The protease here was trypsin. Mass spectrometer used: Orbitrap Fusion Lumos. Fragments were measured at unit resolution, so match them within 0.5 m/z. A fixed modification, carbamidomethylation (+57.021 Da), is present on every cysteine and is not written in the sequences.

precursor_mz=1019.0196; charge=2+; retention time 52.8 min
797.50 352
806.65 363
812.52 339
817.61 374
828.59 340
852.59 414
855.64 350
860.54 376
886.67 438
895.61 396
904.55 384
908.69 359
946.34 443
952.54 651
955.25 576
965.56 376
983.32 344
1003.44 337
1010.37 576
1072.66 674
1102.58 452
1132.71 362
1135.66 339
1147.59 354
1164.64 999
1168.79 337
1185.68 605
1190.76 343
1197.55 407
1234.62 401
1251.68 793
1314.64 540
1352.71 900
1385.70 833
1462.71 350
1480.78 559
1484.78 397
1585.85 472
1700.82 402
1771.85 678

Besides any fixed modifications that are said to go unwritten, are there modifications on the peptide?
No modifications to list.

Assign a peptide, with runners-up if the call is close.
KHADTVAELGEQIDNLQR
Match probability: 0.99

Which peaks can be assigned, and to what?
1385.70: y12, 1771.85: y16, 1072.66: y9, 1185.68: y10, 955.25: y17(2+), 1010.37: precursor-H2O(2+), 1314.64: y11, 1585.85: y14, 886.67: y7 or y16(2+), 852.59: b8, 1700.82: y15, 1484.78: y13, 965.56: b9

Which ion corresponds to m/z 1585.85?
The peak at m/z 1585.85 is assigned to y14, which represents the last 14 residues (TVAELGEQIDNLQR), charge 1+.

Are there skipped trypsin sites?
Missed cleavage count: 1; located after K1.

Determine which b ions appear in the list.
b8 and b9.